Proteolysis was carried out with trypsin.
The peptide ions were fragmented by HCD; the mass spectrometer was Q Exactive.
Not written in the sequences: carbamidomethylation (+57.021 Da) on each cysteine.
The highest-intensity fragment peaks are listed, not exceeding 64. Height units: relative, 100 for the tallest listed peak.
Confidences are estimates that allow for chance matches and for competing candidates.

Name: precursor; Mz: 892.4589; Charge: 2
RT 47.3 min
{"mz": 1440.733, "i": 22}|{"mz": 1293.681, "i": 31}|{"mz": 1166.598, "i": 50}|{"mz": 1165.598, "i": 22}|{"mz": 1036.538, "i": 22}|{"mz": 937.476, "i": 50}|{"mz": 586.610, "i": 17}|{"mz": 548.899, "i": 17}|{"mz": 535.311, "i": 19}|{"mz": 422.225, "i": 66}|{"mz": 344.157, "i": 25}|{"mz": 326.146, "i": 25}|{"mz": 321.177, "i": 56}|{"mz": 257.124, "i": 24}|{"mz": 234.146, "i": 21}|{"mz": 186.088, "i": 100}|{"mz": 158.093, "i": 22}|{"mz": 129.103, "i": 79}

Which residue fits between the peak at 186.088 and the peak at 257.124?
The spacing comes out at 71.036. That corresponds to alanine (A), residue mass 71.037.

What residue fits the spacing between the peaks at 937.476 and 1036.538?
The spacing comes out at 99.062. That corresponds to valine (V), residue mass 99.068.

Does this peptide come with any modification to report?
Nope.

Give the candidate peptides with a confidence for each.
NAASFKEVSDSLLTSSK (0.99)

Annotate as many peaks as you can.
234.146 -> y2 +SK | 321.177 -> y3 +S | 422.225 -> y4 +T | 535.311 -> y5 +L | 937.476 -> y9 | 1036.538 -> y10 +V | 1165.598 -> y11 +E | 1293.681 -> y12 +K | 186.088 -> b2 +NA | 257.124 -> b3 +A | 344.157 -> b4 +S | 129.103 -> y1-H2O | 326.146 -> b4-H2O | 158.093 -> a2

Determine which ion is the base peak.
The peak at m/z 186.088 is the ion b2, which here means the first 2 residues (NA), charge 1+.